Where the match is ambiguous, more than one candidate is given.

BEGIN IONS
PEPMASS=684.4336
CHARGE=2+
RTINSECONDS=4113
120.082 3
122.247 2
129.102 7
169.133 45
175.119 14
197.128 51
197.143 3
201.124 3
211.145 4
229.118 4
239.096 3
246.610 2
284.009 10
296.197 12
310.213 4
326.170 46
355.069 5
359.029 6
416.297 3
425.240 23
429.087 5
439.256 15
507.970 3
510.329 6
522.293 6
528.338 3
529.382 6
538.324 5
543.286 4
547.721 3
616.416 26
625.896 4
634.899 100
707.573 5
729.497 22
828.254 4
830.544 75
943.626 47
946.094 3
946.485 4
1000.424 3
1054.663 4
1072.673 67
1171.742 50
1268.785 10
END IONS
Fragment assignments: 175.119: y1 +R; 416.297: y3 +LK; 529.382: y4 +L; 616.416: y5 +S; 729.497: y6 +I; 830.544: y7 +T; 943.626: y8 +I; 1072.673: y9 +E; 1171.742: y10 +V; 1268.785: y11 +P; 634.899: y11^2; 197.128: b2 +VP; 296.197: b3 +V; 425.240: b4 +E; 538.324: b5 +I; 1054.663: y9-18; 625.896: y11-18^2; 169.133: a2; 510.329: a5; 201.124: int. IS; 229.118: int. VE; 326.170: int. PVE; 439.256: int. PVEI
Rank 1: VPVEITISLLKR
Confidence: very strong
Calculated mass: 1366.8548 Da
Bond coverage: 10 of 11
Protein: UMP-CMP kinase (CMPK1, P30085)
Location: 63-74
Organism: Homo sapiens
Measured neutral mass: 1366.853 Da

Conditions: Organism: Homo sapiens. Fragmentation type: HCD.